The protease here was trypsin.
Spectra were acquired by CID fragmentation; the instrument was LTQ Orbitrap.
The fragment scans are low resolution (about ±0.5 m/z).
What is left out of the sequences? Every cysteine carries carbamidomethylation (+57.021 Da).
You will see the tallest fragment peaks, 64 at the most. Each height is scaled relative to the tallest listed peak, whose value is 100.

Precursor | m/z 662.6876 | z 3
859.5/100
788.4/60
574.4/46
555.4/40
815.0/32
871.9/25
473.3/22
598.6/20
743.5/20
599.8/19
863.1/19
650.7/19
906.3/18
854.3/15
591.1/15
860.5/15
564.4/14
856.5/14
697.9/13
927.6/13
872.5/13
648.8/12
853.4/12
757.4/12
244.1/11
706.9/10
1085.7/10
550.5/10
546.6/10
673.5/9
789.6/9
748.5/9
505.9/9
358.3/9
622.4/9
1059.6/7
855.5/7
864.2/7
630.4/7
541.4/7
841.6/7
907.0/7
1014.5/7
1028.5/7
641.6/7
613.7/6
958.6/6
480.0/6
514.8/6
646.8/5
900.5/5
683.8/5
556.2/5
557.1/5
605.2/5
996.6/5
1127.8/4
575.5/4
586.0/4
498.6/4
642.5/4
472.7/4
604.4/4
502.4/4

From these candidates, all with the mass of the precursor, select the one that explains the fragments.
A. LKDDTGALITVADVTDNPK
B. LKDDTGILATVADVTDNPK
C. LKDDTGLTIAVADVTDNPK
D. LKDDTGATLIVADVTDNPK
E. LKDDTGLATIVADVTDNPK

Option B. b and y ions matched in the spectrum: 23 for A, 26 for B, 23 for C, 21 for D and 23 for E.

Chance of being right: 99%
Annotated peaks:
y2+ 244.1
y3+ 358.3
y4+ 473.3
y9++ 480.0
b10-H2O++ 505.9
b10++ 514.8
b11-H2O++ or b5-H2O+ 555.4
b11++ 564.4
y5+ 574.4
y5+ iso1 575.5
b12-H2O++ 591.1
y12++ 622.4
b6+ 630.4
y6+ 673.5
b14-H2O++ 697.9
b14++ 706.9
b7+ 743.5
b15-H2O++ 748.5
b15++ 757.4
y7+ 788.4
y7+ iso1 789.6
b16++ 815.0
b8+ 856.5
y8+ 859.5
y8+ iso1 860.5
b17-H2O++ 863.1
b17++ 871.9
b9+ 927.6
y9+ 958.6
b10+ 1028.5
y10+ 1059.6
b11+ 1127.8